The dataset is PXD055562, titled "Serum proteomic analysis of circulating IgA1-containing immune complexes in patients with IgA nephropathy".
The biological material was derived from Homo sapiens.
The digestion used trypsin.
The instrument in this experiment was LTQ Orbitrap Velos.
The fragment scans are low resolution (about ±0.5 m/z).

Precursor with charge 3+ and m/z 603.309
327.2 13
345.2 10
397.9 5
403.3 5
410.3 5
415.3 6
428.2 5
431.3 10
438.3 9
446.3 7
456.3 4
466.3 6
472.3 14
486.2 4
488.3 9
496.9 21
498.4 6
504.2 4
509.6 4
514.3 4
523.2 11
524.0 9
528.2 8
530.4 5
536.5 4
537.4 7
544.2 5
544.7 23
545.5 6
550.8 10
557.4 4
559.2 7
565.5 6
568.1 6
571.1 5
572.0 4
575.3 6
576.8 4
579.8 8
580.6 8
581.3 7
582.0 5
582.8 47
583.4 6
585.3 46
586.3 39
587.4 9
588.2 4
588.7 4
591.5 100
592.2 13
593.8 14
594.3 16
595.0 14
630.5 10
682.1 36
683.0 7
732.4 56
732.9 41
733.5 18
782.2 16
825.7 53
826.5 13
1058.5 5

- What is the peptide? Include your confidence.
  GTSVTCTLNHPSLPPQR (prob. 99%)

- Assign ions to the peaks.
  466.3: y8^2, 523.2: y9^2, 579.8: y10^2, 630.5: y11^2, 682.1: y12^2, 732.4: y13^2, 782.2: y14^2, 825.7: y15^2, 550.8: y15^3, 345.2: b4, 446.3: b5, 327.2: b4-H2O, 428.2: b5-H2O

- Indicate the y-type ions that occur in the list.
  y8, y9, y10, y11, y12, y13, y14 and y15.